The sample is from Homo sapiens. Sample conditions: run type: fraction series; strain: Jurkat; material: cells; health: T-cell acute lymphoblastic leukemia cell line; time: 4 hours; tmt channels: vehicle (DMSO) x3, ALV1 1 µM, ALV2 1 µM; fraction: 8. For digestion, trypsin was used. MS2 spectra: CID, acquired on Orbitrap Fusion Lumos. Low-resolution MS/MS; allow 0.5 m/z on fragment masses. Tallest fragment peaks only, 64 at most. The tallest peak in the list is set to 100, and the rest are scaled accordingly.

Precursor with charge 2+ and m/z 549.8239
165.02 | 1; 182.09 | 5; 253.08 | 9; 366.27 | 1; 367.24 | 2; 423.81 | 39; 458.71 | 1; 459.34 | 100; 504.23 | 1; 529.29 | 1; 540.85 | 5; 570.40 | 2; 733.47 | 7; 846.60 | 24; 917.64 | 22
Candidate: [TMT6plex]-VIQYLAY (0.99)
PTMs: a TMT 6/10/11-plex tag on the N-terminus; Chemical formula: C51[13C]4H84N9[15N]O13; Theoretical neutral mass: 1097.6324 Da; Precursor error: +0.8 ppm; Matched intensity: 34%; Backbone bonds with an ion: 4 of 6; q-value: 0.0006; Taxon: Homo sapiens; Observed mass: 1097.633 Da; Termini: one end was not made by the enzyme; Stretches of unproven order: V1-Q3
Peaks accounted for: 182.09 y1+; 253.08 y2+; 366.27 y3+; 529.29 y4+; 540.85 parent-H2O++; 570.40 b3+; 733.47 b4+; 846.60 b5+; 917.64 b6+